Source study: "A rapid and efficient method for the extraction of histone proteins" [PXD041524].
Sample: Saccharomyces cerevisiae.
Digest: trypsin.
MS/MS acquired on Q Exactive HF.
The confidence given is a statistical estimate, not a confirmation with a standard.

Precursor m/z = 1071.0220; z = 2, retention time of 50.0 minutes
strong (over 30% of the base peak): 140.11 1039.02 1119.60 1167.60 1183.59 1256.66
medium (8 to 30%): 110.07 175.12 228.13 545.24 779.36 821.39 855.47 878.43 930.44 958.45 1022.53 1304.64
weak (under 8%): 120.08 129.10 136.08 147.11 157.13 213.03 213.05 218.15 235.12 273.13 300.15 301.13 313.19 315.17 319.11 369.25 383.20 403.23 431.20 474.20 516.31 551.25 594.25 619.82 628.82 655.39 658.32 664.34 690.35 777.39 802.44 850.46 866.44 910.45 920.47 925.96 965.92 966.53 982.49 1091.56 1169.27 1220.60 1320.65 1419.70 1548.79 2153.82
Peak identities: imm H (110.07), imm F (120.08), imm Y (136.08), y1 (175.12), b2 (228.13), internal-MDK(prop) (431.20), b4 (474.20), internal-NMDK(prop) (545.24), b5 (658.32), b6 (821.39), y7 (850.46), a7 (930.44), b7 (958.45), y10 (1183.59), y11 (1320.65)
Peptide call: INMDK(prop)YHP(ox)GYFGK(prop)VGMR - tentative, 55%; else INMDK(prop)YHPGYFGK(prop)VGM(ox)R - speculative, 35%
Same sequence; the site is what is uncertain.
Protein match: Large ribosomal subunit protein uL15 (RPL28, P02406) | Protein's organism: Saccharomyces cerevisiae | Measured neutral mass: 2140.029 Da